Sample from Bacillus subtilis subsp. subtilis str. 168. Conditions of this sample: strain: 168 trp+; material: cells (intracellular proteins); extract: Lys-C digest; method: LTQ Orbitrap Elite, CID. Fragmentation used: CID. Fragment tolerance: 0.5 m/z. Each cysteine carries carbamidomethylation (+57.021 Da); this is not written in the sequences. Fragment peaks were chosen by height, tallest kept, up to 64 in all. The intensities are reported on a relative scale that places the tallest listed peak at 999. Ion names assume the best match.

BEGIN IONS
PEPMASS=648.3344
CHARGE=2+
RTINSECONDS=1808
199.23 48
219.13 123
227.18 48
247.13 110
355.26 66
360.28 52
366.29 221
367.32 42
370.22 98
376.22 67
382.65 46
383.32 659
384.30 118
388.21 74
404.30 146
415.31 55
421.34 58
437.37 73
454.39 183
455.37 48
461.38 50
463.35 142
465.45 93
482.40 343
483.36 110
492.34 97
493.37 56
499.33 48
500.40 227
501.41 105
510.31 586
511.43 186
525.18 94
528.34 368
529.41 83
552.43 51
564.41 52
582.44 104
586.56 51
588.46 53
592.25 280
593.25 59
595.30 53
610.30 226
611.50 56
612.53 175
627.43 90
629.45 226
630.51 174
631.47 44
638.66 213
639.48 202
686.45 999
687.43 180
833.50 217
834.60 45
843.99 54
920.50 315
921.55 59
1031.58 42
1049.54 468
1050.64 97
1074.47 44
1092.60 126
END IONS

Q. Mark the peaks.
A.
  219.13 a2
  247.13 b2
  360.28 y4
  376.22 b3
  461.38 y5
  463.35 b4
  592.25 b5-H2O
  593.25 b5-H2O 13C
  610.30 b5
  611.50 b5 13C
  686.45 y7
  687.43 y7 13C
  833.50 y8
  834.60 y8 13C
  920.50 y9
  921.55 y9 13C
  1031.58 y10-H2O
  1049.54 y10
  1050.64 y10 13C
  1074.47 b10-H2O
  1092.60 b10

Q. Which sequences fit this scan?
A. FVESFPQTGVGK (99%)